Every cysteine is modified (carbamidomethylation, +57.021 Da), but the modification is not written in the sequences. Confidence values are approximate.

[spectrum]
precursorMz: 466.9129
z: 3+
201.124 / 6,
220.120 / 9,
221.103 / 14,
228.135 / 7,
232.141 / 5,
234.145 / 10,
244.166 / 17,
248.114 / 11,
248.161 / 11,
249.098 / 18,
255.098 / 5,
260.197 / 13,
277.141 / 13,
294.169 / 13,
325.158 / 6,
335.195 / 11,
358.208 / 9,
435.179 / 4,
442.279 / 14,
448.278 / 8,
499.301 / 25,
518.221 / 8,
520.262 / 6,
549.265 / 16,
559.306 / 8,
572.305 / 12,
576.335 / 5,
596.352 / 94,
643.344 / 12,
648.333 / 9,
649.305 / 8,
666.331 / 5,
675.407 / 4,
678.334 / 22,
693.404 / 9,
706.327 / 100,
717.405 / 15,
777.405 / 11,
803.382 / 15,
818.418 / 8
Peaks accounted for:
706.327  b6
596.352  y6
499.301  y5
678.334  a6
803.382  b7
442.279  y4
277.141  b2-NH3
294.169  b2
693.404  y7
649.305  b5
325.158  b5^2
520.262  b4
232.141  y2
Proposed sequence: HRPEEGPPGPLGR, probability 0.99
Mods: none
Formula: C60H95N21O18
Calculated monoisotopic mass: 1397.7164 Da
Precursor mass error: +0.3 ppm
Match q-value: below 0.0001
Taxon: Homo sapiens
Observed mass: 1397.717 Da
Residues whose order the peaks leave open: H1-R2, P3-E4, P10-L11, G12-R13

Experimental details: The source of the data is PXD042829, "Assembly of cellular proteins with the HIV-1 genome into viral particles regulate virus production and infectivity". Species of origin: Homo sapiens. Sample details: strain: SupT1; material: whole-cell lysate; dataset: whole-cell proteome. Proteins were subjected to digestion with trypsin. Recorded on Q Exactive. Where isotope peaks gave a fragment's charge, it was converted to its singly charged m/z.